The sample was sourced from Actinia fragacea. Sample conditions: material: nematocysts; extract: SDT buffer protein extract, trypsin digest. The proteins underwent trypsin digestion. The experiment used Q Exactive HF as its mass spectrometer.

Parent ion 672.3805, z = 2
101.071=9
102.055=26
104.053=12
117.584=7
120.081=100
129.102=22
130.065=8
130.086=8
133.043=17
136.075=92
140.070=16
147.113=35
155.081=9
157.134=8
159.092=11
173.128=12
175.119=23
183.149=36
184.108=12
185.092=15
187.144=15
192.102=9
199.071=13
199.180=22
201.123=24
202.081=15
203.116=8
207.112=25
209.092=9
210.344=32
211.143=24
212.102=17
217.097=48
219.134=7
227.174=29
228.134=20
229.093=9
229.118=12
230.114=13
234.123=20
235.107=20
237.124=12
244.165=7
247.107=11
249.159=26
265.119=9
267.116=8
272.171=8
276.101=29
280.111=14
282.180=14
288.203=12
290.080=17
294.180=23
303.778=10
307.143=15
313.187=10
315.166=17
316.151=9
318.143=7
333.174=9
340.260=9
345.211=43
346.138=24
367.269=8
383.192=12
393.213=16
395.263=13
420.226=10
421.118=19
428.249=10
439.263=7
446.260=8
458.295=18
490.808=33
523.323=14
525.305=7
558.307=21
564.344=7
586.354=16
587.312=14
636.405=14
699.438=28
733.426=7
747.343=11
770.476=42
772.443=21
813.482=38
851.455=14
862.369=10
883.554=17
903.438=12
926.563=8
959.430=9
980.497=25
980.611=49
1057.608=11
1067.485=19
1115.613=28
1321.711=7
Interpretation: FSEPLAIQLPTK, probability 99%
Mods: none
Molecular formula: C63H102N14O18
Monoisotopic mass: 1342.7497 Da
Precursor error: -2.4 ppm
Share of listed intensity explained: 35%
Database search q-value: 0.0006
Protein: Synaptotagmin-14-like (LOC116287212, A0A6P8H252)
Residues: 184-195
Order not fixed by the main ion series: F1-S2, P10-T11
Fragment ions: {"y1 +K": 147.113, "y3 +PT": 345.211, "y4 +L": 458.295, "y5 +Q": 586.354, "y6 +I": 699.438, "y7 +A": 770.476, "y8 +L": 883.554, "y9 +P": 980.611, "y9++": 490.808, "b2 +FS": 235.107, "y1-H2O": 129.102, "y1-NH3": 130.086, "b2-H2O": 217.097, "b3-H2O": 346.138, "a2": 207.112, "int PLA": 282.180, "int AIQ": 313.187, "int PLAI": 395.263, "int PLAIQ": 523.323, "int PLAIQL": 636.405, "imm(Q)": 101.071, "imm(E)": 102.055, "imm(F)": 120.081}